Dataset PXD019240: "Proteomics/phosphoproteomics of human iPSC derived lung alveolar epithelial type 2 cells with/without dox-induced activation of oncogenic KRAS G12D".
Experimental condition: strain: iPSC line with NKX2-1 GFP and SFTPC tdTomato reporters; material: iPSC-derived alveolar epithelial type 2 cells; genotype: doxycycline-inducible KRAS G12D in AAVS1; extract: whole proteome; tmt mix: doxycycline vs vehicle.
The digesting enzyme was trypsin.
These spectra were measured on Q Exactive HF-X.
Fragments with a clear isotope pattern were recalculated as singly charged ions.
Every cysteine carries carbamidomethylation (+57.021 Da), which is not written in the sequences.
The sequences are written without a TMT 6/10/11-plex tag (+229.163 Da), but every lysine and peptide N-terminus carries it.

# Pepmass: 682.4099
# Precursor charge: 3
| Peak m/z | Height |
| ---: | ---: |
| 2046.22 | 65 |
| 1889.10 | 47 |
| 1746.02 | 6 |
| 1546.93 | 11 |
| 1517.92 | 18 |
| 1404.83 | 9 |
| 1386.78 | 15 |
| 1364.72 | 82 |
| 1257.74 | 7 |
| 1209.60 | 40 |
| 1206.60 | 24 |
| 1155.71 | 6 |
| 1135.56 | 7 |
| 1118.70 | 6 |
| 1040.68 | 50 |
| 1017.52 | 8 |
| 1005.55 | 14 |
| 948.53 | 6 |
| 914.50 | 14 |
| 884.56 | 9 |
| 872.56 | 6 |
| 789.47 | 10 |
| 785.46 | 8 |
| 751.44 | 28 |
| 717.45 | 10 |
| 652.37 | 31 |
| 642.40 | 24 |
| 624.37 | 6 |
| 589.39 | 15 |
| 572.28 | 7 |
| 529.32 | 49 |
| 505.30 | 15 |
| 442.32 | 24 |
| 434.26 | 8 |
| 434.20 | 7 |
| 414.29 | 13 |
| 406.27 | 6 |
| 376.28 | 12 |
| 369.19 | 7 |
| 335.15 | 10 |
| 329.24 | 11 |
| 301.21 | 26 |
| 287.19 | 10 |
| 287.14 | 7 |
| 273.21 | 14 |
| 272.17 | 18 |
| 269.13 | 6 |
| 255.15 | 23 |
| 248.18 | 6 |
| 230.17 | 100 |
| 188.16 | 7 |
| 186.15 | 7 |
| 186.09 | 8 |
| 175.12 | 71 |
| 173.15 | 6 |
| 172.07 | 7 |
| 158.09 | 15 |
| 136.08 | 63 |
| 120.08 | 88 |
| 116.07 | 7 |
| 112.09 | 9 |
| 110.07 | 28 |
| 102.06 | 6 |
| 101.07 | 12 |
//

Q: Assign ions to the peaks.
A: 175.12: y1 +R; 272.17: y2 +P; 1040.68: y7; 1155.71: y8 +D; 301.21: b1 +A; 414.29: b2 +I; 529.32: b3 +D; 642.40: b4 +L; 789.47: b5 +F; 1005.55: b7 +TD; 1546.93: b10 +AIK; 158.09: y1-NH3; 255.15: y2-NH3; 369.19: y3-NH3; 273.21: a1; 112.09: imm R-NH3; 120.08: imm F; 230.17: cleaved tag

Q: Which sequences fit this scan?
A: AIDLFTDAIKLNPR (prob. 99%)

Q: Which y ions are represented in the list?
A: y1, y2, y7 and y8.

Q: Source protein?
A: Putative protein FAM10A4 (ST13P4, Q8IZP2), residues 129 to 142 (other genes whose proteins hold it: 2).

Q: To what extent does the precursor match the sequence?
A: Since the calculated m/z is 682.4102, the error works out to -0.4 ppm.

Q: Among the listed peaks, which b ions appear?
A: b1, b2, b3, b4, b5, b7 and b10.